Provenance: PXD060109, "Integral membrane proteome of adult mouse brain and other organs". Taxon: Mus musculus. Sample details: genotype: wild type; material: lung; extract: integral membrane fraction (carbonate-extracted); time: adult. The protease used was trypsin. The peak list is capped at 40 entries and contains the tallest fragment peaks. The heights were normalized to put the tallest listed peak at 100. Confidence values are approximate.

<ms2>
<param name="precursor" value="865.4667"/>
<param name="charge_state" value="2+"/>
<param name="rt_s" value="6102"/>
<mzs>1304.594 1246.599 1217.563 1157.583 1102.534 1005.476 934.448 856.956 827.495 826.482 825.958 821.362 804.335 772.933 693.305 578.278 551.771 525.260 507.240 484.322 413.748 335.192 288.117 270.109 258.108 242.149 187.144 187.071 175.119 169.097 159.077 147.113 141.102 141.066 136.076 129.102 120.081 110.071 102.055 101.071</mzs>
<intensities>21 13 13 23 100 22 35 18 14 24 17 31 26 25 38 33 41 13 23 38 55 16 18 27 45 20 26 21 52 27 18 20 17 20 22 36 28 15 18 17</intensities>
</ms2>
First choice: GEALAAYLDGREPVLR (0.90)
Modified residues: none
Chemical formula: C76H124N22O24
Backbone bonds with an ion: 5 of 15
From protein: Ras-interacting protein 1 (Rasip1, Q3U0S6)
Protein positions: 525-540
Precursor neutral mass: 1728.919 Da
Ion assignments: {"175.119": "y1", "484.322": "y4", "826.482": "y7", "187.071": "b2", "258.108": "b3", "1246.599": "b12", "159.077": "a2", "856.956": "precursor-NH3^2", "102.055": "imm(E)", "136.076": "imm(Y)"}
Likely co-fragmented peptide: GTEFAESADAALQSDPALQDAGDTSK (3+, m/z 865.73): y1 147.113, b3 288.117, y3 335.192, y5 507.240, y6 578.278, y7 693.305, y8 821.362, y9 934.448, y10 1005.476, y11 1102.534, y12 1217.563, y13 1304.594